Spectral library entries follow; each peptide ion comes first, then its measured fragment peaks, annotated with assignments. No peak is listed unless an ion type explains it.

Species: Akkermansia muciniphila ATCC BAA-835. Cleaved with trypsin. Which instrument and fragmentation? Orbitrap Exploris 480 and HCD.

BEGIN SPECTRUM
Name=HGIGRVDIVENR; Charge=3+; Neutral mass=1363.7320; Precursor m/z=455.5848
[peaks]
> 614.344|1000 y11++
> 110.071|758 immonium H
> 368.198|191 b7++
> 289.162|177 y2+
> 630.357|159 y5+
> 585.833|145 y10++
> 529.292|108 y9++
> 175.119|99 y1+
> 195.088|99 b2+
> 517.272|71 y4+
> 745.383|54 y6+
> 538.796|48 b10++
> 605.829|46 y11-NH3++
> 424.742|45 b8++
> 474.276|43 b9++
> 418.205|41 y3+
> 844.448|38 y7+
> 449.912|36 p-NH3+++
> 272.136|32 y2-NH3+
> 158.092|31 y1-NH3+
> 718.360|30 b7-NH3+
> 449.583|30 p-H2O+++
> 112.087|28 immonium R-NH3
> 261.151|28 b5++
> 504.264|26 b5-NH3+
> 1040.545|25 y9-NH3+
> 244.094|23 int EN
> 167.094|23 a2+
END SPECTRUM
Confidence: very high

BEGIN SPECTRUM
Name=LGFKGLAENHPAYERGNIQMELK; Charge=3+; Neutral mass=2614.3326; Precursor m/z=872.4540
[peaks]
> 1085.546|1000 y19++
> 129.102|869 y1-H2O+
> 1000.488|390 y17++
> 767.060|340 y20+++ isotope
> 120.081|331 immonium F
> 774.896|274 y13++
> 1178.585|265 b21++
> 866.783|236 p-NH3+++
> 260.197|235 y2+
> 1057.531|221 y18++ isotope
> 766.726|208 y20+++
> 276.171|187 int FK
> 147.113|185 y1+
> 1077.034|166 y19-NH3++
> 964.969|154 y16++
> 1057.035|147 y18++
> 956.452|138 y16-NH3++
> 834.760|137 y22+++
> 1067.558|132 b10+
> 815.756|131 y21+++
> 616.380|129 b6+
> 1149.591|127 y20++
> 900.449|121 y15++
> 503.297|119 b5+
> 520.284|112 y4+
> 1548.786|111 y13+
> 1048.535|104 b19++
> 110.071|96 immonium H
> 843.428|89 y14++
> 866.455|83 p-H2O+++
> 1235.141|79 b22++
> 130.086|76 y1-NH3+
> 446.277|76 b4+
> 930.502|70 b9+
> 687.423|65 b7+
> 1114.039|61 b20++
> 588.387|57 a6+
> 534.288|53 b10++
> 318.182|53 b3+
> 984.492|50 b18++
> 171.113|49 b2+
> 389.239|48 y3+
END SPECTRUM
Confidence: very high

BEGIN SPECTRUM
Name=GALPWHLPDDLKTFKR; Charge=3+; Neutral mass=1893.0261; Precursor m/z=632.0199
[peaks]
> 1119.615|1000 y9+
> 551.635|776 y13+++
> 826.948|615 y13++
> 685.383|561 y11++
> 551.330|527 y4+
> 396.759|348 y6++
> 560.311|347 y9++
> 421.199|332 int PWH
> 110.071|327 immonium H
> 175.119|291 y1+
> 251.150|288 int HL
> 616.853|252 y10++
> 534.282|243 int LPWH
> 1232.701|205 y10+
> 778.424|197 y12++
> 256.144|173 int PW-CO
> 284.139|165 int PW
> 223.156|148 int HL-CO
> 679.425|146 y5+
> 340.216|137 y5++
> 242.149|135 b3+
> 454.273|127 y7++
> 589.331|123 y14+++
> 324.146|123 int WH
> 775.424|114 b7+
> 450.282|104 y3+
> 437.231|97 int WHL
> 101.071|96 a2+
> 159.092|95 immonium W
> 120.080|93 immonium F
END SPECTRUM
Confidence: very high

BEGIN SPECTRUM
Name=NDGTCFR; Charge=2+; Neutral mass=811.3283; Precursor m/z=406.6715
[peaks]
> 583.265|1000 y5+
> 425.195|558 y3+
> 698.290|362 y6+
> 322.187|279 y2+
> 526.245|259 y4+
> 230.077|237 b2+
> 175.119|225 y1+
> 202.082|188 a2+
> 305.161|81 y2-NH3+
> 120.081|79 immonium F
> 680.282|67 y6-H2O+
> 158.093|58 y1-NH3+
> 565.256|58 y5-H2O+
> 213.051|54 b2-NH3+
END SPECTRUM
Confidence: very high